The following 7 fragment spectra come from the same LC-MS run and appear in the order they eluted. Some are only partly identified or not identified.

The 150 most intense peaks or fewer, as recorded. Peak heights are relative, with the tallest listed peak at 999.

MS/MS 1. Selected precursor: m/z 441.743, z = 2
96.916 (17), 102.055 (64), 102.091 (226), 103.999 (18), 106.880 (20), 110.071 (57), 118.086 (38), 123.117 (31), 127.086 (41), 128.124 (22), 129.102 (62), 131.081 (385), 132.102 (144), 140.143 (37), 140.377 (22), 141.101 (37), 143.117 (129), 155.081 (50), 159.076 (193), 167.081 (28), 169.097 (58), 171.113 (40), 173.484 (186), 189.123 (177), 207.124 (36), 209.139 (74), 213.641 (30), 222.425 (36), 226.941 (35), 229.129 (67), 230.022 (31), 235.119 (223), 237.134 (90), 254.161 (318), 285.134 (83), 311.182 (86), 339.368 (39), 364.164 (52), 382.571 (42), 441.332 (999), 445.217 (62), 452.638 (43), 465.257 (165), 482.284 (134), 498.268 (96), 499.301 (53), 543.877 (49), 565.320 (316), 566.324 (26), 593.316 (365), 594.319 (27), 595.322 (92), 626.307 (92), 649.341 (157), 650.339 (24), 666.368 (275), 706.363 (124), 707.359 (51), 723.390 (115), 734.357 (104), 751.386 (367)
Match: RPGPGQTGL
Probability: 95%
Modified residues: none | Calculated mass: 881.4719 Da | Matched intensity: 33% | Measured neutral mass: 881.471 Da
Fragment annotation: 132.102: y(1), 171.113: y(2)-H2O, 189.123: y(2), 237.134: b(2)-NH3, 254.161: b(2), 311.182: b(3), 465.257: b(5), 565.320: a(6), 566.324: a(6) M+1, 593.316: b(6), 594.319: b(6) M+1, 723.390: a(8), 734.357: b(8)-NH3, 751.386: b(8)

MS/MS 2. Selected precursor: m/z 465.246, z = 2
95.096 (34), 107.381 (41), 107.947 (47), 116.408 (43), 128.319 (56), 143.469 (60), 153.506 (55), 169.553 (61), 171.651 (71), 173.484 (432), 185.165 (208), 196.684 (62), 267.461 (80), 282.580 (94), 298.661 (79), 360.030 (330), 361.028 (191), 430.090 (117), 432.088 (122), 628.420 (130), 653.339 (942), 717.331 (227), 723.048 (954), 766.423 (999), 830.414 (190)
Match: unassigned
Measured neutral mass: 928.477 Da

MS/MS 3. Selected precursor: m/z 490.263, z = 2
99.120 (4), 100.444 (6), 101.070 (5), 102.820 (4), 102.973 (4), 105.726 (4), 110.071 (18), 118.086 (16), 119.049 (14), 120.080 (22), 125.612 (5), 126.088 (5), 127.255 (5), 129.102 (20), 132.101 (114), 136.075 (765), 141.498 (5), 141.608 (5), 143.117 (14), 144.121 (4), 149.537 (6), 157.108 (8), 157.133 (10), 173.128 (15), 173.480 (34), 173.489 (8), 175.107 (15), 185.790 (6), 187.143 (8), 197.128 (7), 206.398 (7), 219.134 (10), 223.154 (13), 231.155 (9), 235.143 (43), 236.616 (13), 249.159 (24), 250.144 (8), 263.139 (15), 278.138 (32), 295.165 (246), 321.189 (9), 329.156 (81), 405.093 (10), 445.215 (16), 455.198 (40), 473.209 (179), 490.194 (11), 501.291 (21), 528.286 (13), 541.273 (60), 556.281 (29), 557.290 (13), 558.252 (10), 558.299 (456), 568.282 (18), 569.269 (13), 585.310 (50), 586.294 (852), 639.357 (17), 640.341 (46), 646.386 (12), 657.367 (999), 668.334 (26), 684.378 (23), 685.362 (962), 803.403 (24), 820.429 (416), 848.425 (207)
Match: RGDGSIVYL
Probability: 95%
Modified residues: none | Calculated mass: 978.5134 Da | Matched intensity: 88% | Measured neutral mass: 978.511 Da
Fragment annotation: 132.101: y(1), 136.075: immonium Y, 235.143: int VY-CO, 263.139: int VY, 295.165: y(2), 329.156: b(3), 445.215: a(5), 455.198: b(5)-H2O, 473.209: b(5), 558.299: a(6), 568.282: b(6)-H2O, 569.269: b(6)-NH3, 586.294: b(6), 657.367: a(7), 668.334: b(7)-NH3, 685.362: b(7), 820.429: a(8), 848.425: b(8)

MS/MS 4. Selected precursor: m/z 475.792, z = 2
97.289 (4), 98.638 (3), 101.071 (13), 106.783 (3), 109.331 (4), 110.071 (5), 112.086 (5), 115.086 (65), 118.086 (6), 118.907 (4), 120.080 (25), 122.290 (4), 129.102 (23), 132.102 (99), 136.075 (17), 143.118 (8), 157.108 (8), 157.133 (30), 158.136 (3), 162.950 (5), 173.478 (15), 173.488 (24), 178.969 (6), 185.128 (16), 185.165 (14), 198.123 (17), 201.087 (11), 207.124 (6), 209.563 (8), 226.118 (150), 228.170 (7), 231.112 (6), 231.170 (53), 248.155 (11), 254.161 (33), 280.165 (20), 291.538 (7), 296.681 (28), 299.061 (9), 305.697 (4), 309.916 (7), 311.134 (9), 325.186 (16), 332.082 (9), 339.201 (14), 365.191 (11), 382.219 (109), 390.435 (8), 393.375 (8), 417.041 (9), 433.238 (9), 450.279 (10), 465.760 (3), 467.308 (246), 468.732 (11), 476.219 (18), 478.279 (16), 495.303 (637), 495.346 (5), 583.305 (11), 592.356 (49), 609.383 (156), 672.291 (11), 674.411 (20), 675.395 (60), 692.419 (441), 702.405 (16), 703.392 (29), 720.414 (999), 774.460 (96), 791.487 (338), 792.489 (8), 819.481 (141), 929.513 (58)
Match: RPQLPQVL
Probability: 95%
Modified residues: none | Calculated mass: 949.5709 Da | Matched intensity: 80% | Measured neutral mass: 949.569 Da
Fragment annotation: 101.071: immonium Q, 112.086: immonium R-NH3, 132.102: y(1), 198.123: int PQ-CO, 226.118: int PQ, 231.170: y(2), 248.155: b(4)^2+, 254.161: b(2), 296.681: b(5)^2+, 325.186: int PQV, 339.201: int PQL, 365.191: b(3)-NH3, 382.219: b(3), 467.308: a(4), 478.279: b(4)-NH3, 495.303: b(4), 592.356: b(5), 692.419: a(6), 702.405: b(6)-H2O, 703.392: b(6)-NH3, 720.414: b(6), 791.487: a(7), 792.489: a(7) M+1, 819.481: b(7)

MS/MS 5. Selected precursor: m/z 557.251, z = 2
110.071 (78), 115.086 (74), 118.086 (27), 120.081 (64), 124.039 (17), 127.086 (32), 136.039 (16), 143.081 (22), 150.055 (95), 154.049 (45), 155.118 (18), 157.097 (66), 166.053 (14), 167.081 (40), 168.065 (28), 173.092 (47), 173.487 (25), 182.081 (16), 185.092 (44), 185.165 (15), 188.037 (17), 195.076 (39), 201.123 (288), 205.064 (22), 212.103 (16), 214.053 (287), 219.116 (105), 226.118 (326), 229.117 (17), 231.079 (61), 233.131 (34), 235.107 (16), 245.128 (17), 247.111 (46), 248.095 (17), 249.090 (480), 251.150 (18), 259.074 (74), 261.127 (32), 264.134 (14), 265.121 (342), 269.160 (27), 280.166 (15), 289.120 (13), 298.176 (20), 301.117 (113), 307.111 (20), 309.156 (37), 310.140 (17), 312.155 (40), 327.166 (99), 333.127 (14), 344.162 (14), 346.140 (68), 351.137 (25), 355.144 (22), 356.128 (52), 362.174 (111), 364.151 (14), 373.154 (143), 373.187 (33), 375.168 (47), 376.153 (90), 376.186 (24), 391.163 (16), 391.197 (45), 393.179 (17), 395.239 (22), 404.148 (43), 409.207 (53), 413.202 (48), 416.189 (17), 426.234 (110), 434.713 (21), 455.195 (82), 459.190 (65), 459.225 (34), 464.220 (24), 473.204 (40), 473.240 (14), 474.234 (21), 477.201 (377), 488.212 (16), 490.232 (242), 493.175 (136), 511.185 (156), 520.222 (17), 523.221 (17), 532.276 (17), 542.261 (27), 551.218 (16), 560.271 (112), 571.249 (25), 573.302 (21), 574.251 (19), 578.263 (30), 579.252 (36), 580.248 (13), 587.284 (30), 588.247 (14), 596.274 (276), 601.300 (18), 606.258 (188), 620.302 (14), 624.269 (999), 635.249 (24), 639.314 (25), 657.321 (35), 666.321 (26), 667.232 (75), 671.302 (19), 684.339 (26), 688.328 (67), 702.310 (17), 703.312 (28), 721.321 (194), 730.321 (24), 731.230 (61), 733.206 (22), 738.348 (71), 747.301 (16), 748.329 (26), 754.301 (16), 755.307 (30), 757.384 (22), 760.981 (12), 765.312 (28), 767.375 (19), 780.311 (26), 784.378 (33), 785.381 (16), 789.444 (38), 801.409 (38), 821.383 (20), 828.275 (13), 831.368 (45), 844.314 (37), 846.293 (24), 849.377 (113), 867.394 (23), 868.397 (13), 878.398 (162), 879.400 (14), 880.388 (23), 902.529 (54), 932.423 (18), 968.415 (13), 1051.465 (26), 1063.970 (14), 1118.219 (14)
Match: no confident match
Measured neutral mass: 1112.487 Da

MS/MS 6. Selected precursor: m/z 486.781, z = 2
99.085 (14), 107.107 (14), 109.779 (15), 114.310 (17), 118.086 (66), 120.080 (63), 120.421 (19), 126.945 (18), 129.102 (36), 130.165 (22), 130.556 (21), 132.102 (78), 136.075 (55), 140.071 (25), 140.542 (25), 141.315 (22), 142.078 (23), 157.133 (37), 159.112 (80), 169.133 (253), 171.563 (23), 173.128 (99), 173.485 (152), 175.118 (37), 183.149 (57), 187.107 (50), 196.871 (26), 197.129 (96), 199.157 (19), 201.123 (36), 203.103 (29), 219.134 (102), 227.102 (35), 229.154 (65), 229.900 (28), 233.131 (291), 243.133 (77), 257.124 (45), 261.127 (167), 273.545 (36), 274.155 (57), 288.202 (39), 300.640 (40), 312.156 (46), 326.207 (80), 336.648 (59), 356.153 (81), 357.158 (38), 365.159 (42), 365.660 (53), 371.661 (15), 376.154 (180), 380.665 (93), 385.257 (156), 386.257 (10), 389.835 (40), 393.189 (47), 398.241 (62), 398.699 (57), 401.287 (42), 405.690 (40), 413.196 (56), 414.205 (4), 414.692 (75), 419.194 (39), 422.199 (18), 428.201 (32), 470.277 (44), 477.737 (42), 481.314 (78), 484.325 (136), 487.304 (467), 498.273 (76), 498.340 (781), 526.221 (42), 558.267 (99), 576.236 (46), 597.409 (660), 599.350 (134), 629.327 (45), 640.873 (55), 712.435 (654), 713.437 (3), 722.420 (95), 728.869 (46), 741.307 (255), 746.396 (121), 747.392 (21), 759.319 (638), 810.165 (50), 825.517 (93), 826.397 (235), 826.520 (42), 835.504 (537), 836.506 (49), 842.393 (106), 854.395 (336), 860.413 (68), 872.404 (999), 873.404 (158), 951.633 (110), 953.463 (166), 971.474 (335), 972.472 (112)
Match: M[Oxidation]LDVPIRL
Probability: 99%
Modified residues: oxidation on M1 | Calculated mass: 971.5474 Da | Matched intensity: 28% | Measured neutral mass: 971.547 Da
Fragment annotation: 132.102: y(1), 197.129: b(2)-CH4SO, 233.131: a(2), 261.127: b(2), 288.202: y(2), 312.156: b(3)-CH4SO, 376.154: b(3), 401.287: y(3), 481.314: y(4)-NH3, 498.340: y(4), 597.409: y(5), 712.435: y(6), 713.437: y(6) M+1, 825.517: y(7), 826.520: y(7) M+1

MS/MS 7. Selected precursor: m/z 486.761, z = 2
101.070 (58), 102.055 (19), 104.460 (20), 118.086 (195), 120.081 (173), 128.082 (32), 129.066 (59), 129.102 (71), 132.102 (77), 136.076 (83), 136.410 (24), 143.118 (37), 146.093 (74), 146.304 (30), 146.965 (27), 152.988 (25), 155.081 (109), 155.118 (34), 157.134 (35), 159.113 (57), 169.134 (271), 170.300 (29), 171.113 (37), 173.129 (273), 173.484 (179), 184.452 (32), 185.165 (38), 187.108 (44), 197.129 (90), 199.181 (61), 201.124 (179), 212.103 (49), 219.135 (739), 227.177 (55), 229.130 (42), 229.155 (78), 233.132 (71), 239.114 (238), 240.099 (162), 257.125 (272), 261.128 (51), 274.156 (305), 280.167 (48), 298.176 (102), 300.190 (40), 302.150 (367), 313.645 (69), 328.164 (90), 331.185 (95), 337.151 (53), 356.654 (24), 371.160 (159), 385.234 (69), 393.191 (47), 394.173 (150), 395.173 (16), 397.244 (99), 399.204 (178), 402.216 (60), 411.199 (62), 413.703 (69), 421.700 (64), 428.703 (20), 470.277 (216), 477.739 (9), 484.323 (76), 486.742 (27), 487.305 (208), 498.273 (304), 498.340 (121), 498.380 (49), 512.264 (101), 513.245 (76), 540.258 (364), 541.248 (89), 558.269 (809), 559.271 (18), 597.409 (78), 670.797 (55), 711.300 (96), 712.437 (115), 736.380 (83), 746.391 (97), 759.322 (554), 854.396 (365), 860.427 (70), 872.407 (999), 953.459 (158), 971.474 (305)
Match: QQPGFPVTV
Probability: 98%
Modified residues: none | Calculated mass: 971.5076 Da | Matched intensity: 40% | Measured neutral mass: 971.507 Da
Fragment annotation: 101.070: a(1), 118.086: y(1), 120.081: immonium F, 201.124: y(2)-H2O, 219.135: y(2), 229.130: a(2), 239.114: b(2)-H2O, 240.099: b(2)-NH3, 257.125: b(2), 280.167: int PVT-H2O, 298.176: int PVT, 300.190: y(3)-H2O, 302.150: int PGF, 337.151: b(3)-NH3, 393.191: b(4)-H2O, 394.173: b(4)-NH3, 395.173: b(4)-NH3 M+1, 397.244: y(4)-H2O, 399.204: int PGFP, 411.199: b(4), 498.273: int PGFPV, 540.258: b(5)-H2O, 558.269: b(5), 559.271: b(5) M+1, 736.380: b(7)-H2O

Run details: The material is from Homo sapiens. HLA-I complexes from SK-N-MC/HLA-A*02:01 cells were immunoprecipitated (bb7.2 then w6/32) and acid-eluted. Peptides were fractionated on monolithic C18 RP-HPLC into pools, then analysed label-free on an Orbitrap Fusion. Sample details: run type: fraction series; strain: SK-N-MC expressing HLA-A*02:01; material: cells; health: Ewing sarcoma; treatment: untreated; extract: HLA class I peptides (bb7.2 immunoprecipitation); fraction: 10. Enzyme field: none; sample not digested. The instrument in this experiment was Orbitrap Fusion.